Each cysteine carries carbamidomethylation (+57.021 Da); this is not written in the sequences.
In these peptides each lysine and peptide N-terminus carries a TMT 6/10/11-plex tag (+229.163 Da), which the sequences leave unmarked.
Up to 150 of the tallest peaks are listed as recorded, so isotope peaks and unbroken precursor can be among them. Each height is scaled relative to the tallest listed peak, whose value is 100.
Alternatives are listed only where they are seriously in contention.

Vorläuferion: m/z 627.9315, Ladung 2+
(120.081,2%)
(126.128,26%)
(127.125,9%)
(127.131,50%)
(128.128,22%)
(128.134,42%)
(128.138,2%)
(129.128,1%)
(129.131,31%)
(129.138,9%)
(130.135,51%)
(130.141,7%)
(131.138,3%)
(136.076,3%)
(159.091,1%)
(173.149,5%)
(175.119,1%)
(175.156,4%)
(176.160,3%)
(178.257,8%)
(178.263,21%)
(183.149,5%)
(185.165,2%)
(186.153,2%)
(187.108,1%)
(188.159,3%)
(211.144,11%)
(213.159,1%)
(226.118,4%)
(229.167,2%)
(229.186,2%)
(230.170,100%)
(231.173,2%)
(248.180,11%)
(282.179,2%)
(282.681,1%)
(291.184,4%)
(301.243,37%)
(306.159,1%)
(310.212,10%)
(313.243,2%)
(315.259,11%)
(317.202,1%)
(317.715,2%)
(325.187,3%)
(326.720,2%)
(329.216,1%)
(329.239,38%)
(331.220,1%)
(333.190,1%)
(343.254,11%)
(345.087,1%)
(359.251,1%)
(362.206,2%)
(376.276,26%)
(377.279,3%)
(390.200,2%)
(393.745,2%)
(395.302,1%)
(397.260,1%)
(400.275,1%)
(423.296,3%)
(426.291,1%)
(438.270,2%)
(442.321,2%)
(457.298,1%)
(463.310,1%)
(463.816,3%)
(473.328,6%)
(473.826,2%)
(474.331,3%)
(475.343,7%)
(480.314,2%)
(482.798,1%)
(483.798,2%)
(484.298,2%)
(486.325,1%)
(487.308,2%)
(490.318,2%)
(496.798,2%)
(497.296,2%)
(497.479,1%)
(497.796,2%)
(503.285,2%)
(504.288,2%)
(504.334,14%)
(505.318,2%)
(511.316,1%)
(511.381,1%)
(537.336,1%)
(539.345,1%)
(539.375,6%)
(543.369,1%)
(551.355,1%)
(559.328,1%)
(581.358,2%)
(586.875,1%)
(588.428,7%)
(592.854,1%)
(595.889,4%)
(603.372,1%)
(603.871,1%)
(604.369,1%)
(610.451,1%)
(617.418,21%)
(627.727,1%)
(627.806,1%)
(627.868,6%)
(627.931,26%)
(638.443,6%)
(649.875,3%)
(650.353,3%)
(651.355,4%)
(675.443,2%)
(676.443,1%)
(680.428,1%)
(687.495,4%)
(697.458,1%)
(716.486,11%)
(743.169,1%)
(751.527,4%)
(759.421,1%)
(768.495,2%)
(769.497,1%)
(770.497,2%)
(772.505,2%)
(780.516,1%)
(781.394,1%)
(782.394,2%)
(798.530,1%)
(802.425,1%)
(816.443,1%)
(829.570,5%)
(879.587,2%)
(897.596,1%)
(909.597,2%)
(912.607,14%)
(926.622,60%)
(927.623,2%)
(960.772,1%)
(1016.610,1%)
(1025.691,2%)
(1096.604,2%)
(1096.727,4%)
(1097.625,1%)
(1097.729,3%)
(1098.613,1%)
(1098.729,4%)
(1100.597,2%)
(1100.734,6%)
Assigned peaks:
376.276 → y_1
504.334 → y_2
617.418 → y_3
716.486 → y_4
829.570 → y_5
926.622 → y_6
463.816 → y_6^2
329.239 → b_1
426.291 → b_2
539.375 → b_3
638.443 → b_4
751.527 → b_5
879.587 → b_6
359.251 → y_1-NH3
486.325 → y_2-H2O
487.308 → y_2-NH3
909.597 → y_6-NH3
301.243 → a_1
511.381 → a_3
610.451 → a_4
627.931 → prec^2
310.212 → int. PLV
423.296 → int. PLVL
551.355 → int. PLVLQ
230.170 → intact tag
126.128 → tag reporter
127.125 → tag reporter
127.131 → tag reporter
128.128 → tag reporter
128.134 → tag reporter
128.138 → tag reporter
129.128 → tag reporter
129.131 → tag reporter
129.138 → tag reporter
130.135 → tag reporter
130.141 → tag reporter
131.138 → tag reporter
231.173 → intact tag iso1
377.279 → y_1 iso1
927.623 → y_6 iso1
Candidates:
- VPLVLQK 99%
Formula: C54[13C]8H109N11[15N]2O13
Calculated mass: 1253.8477 Da
Error: +0.6 ppm
Matched intensity: 68%
Stretches of unproven order: none

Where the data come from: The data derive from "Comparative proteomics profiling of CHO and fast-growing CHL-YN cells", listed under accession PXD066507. Origin (species): Cricetulus griseus. The proteins had been digested by trypsin. How were the spectra acquired? On Orbitrap Fusion Lumos, using HCD.